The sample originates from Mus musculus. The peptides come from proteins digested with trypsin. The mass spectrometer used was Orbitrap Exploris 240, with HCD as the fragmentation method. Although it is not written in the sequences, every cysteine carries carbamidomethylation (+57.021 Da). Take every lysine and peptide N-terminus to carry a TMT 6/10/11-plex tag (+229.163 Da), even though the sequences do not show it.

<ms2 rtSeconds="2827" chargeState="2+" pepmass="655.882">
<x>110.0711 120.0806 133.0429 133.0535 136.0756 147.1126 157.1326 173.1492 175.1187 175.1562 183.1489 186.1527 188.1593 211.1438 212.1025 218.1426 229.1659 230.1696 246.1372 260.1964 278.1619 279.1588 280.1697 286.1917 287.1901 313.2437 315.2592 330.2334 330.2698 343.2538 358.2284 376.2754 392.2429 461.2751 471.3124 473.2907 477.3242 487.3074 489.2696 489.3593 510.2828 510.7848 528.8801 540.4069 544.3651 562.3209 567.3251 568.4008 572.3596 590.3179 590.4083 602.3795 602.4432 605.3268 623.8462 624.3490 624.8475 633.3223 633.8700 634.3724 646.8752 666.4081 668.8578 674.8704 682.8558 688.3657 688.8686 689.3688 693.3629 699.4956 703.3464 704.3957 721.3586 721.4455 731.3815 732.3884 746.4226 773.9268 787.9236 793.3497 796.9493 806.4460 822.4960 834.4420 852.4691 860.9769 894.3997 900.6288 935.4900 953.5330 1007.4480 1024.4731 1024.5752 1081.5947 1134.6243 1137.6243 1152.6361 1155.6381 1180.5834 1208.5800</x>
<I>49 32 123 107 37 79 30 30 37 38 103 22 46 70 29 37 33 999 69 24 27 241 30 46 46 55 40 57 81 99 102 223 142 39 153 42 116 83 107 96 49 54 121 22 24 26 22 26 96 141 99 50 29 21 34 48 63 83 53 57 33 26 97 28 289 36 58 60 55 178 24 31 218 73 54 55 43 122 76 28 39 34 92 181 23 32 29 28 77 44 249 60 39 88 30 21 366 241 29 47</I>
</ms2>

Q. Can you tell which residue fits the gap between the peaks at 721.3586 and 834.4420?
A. They sit 113.0834 apart, and that matches leucine or isoleucine (L/I) (residue mass 113.0841).

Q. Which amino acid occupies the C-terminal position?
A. Lysine, i.e. K.

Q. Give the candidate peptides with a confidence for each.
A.
1. GAMTMLTK | 99%

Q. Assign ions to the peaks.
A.
* 376.2754 = y1
* 477.3242 = y2
* 590.4083 = y3
* 721.4455 = y4
* 822.4960 = y5
* 953.5330 = y6
* 1024.5752 = y7
* 287.1901 = b1
* 358.2284 = b2
* 489.2696 = b3
* 590.3179 = b4
* 721.3586 = b5
* 834.4420 = b6
* 935.4900 = b7
* 703.3464 = b5-H2O
* 330.2334 = a2
* 461.2751 = a3
* 562.3209 = a4
* 693.3629 = a5
* 806.4460 = a6
* 646.8752 = precursor-H2O++
* 230.1696 = intact tag